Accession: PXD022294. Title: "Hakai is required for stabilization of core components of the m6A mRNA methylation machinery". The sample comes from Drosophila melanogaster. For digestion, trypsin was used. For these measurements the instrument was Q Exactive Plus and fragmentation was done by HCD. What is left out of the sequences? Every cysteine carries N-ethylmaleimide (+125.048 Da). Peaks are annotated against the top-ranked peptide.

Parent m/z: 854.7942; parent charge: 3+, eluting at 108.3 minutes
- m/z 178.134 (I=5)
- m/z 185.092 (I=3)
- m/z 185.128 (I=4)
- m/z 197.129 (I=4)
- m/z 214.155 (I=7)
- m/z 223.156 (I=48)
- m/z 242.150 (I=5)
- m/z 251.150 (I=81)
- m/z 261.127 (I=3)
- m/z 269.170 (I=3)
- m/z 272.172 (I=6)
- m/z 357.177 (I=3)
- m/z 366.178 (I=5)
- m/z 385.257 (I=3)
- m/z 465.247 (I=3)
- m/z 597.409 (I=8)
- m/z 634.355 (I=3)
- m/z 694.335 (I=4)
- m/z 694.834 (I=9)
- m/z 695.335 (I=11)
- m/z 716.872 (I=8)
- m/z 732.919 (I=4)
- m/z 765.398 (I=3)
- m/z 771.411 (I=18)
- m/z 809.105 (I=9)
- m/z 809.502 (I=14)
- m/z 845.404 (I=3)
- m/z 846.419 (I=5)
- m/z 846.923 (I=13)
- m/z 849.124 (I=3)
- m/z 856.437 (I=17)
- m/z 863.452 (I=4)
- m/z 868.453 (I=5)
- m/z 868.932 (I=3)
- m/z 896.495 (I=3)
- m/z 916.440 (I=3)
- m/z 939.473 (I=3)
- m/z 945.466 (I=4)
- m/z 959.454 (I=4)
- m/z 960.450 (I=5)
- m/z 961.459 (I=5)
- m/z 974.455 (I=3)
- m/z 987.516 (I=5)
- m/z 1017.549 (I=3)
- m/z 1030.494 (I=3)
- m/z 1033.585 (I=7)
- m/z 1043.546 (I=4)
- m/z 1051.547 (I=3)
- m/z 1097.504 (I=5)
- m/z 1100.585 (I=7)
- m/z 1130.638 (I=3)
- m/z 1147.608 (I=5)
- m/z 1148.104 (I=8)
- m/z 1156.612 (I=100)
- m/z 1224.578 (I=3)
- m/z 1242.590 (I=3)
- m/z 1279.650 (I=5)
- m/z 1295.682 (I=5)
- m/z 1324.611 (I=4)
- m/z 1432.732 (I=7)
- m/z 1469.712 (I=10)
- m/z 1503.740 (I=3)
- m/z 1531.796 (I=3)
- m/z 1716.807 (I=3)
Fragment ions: 272.172 [y2 +PR], 385.257 [y3 +I], 597.409 [y5 +LV], 1033.585 [y9], 1295.682 [y11 +FD], 1432.732 [y12 +H], 716.872 [y12++], 1531.796 [y13 +V], 987.516 [y17++], 1051.547 [y18++ +Q], 1156.612 [y20++ +PL], 771.411 [y20+++], 809.105 [y21+++ +L], 251.150 [b2 +HL], 1130.638 [b10], 634.355 [b11++ +H], 765.398 [b13++ +FD], 1147.608 [y20-H2O++], 1148.104 [y20-NH3++], 868.932 [b15-NH3++], 223.156 [a2], 849.124 [precursor-NH3+++], 214.155 [int(LQ-CO)], 242.150 [int(LQ)]
Candidate peptides:
  HLPLQNNTLVHFDSHPDLVIPR | 0.99
Chemical formula: C116H180N34O32
Precursor mass error: +4.1 ppm
Matched intensity: 63%
Backbone bonds with an ion: 11 of 21
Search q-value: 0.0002
Protein match: Misexpression suppressor of ras 6, isoform B (MESR6, M9PI97)
Taxon: Drosophila melanogaster
Neutral mass: 2561.361 Da